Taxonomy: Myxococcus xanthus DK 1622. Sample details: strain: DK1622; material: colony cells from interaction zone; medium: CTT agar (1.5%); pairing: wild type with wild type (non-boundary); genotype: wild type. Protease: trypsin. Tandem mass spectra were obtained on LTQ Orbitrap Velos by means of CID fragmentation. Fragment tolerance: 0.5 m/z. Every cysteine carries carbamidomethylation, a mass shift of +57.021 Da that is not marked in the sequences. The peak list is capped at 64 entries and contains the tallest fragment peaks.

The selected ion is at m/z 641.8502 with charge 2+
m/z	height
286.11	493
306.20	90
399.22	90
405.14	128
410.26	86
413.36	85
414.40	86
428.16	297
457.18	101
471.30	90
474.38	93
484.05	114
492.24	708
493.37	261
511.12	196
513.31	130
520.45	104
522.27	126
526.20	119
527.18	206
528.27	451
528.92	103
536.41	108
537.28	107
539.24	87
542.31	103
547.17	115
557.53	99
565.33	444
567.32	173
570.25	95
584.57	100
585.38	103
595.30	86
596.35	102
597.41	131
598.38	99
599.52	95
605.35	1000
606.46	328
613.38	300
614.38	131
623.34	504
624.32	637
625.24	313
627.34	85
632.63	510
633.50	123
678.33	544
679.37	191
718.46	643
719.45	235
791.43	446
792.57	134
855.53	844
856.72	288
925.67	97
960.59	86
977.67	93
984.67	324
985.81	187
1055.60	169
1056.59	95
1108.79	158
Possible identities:
- GGLAEHILSVMR, probability 0.60
- GGLAEHLLSVMR, probability 0.35
Mass alone cannot separate the I and L versions.
Peak labels under the best match: y2 (306.20); y3 (405.14); b5-H2O (410.26); b5 (428.16); y4 (492.24); y4 13C (493.37); y9++ (528.27); b6 (565.33); y5 (605.35); y5 13C (606.46); y11++ (613.38); parent-H2O++ (632.63); b7 (678.33); b7 13C (679.37); y6 (718.46); y6 13C (719.45); b8 (791.43); b8 13C (792.57); y7 (855.53); y7 13C (856.72); b10 (977.67); y8 (984.67); y8 13C (985.81); y9 (1055.60); y9 13C (1056.59)